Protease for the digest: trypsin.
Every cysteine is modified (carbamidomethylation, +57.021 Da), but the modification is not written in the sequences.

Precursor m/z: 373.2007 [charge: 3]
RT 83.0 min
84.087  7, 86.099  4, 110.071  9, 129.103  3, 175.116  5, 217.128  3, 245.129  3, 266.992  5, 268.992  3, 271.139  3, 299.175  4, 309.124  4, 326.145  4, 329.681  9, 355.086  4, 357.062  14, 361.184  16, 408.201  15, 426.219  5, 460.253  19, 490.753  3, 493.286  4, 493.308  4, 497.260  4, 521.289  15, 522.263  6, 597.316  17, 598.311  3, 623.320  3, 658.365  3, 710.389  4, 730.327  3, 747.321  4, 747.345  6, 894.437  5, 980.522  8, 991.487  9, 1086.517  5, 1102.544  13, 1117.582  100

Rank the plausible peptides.
HGNVIHVGER
ID confidence: 0.99

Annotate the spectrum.
Imm-L/I at 86.10, Imm-H at 110.07, y1+ at 175.12, internal GNV at 271.14, b3+ at 309.12, b6++ at 329.68, y3+ at 361.18, b4+ at 408.20, y4+ at 460.25, y9++ at 490.75, a5+ at 493.29, b5+ at 521.29, y5+ at 597.32, y5+ isotope at 598.31, b6+ at 658.37, y6+ at 710.39, y9+ at 980.52, precursor+ at 1117.58
Another precursor seems to contribute: KPFSYANHR, charge 3, m/z 373.86; its peaks: y3+ at 426.22, y4+ at 497.26, b5+ at 623.32, y6+ at 747.35, y8+ at 991.49